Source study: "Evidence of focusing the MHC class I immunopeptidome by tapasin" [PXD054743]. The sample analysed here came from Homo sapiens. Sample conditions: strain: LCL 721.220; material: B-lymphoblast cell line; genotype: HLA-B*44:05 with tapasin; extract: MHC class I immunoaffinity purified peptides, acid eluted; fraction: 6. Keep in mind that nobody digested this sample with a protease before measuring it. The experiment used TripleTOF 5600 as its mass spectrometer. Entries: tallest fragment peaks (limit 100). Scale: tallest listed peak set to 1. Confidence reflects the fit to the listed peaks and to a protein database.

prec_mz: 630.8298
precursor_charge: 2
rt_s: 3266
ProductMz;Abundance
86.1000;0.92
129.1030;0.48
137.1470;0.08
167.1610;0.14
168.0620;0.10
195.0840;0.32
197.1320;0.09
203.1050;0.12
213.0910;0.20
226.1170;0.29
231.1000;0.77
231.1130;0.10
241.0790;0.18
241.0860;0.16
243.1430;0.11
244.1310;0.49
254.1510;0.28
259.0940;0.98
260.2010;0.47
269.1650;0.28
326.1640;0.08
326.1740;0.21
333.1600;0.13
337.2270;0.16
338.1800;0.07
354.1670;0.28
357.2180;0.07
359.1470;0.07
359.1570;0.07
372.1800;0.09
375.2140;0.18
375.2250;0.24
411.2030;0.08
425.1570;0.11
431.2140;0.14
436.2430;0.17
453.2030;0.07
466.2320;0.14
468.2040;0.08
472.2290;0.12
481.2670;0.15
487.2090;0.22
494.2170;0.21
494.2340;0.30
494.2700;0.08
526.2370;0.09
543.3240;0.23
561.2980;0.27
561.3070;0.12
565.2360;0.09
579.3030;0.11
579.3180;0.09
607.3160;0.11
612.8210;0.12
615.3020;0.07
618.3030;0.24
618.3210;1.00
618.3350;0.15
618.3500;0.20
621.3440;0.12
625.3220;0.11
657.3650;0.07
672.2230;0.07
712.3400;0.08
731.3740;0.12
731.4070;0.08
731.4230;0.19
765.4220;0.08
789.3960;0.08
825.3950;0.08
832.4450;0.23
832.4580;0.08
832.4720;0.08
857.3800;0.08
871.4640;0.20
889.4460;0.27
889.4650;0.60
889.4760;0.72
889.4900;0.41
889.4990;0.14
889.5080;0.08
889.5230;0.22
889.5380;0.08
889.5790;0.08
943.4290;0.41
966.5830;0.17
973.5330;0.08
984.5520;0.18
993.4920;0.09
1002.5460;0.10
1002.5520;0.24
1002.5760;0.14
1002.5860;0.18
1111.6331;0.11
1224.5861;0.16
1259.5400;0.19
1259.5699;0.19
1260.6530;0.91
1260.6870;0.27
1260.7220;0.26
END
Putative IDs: {"EEIGTLGWDKL": "confident"}
Monoisotopic mass: 1259.6398 Da | Protein match: E3 ubiquitin-protein ligase FANCL (FANCL, Q9NW38) | Position in protein: 116-126
Annotation:
y5	618.32
b2	259.09
parent	1260.65
a2	231.10
y8	889.48
y2	260.20
b3-H2O	354.17
y9	1002.55
y3	375.23
y8-H2O	871.46
y9-H2O	984.55
b2-H2O	241.08
y8-H2O++	436.24
y4	561.31
b6-H2O	625.32
b3	372.18
y7	832.46
y6	731.41
y3-H2O	357.22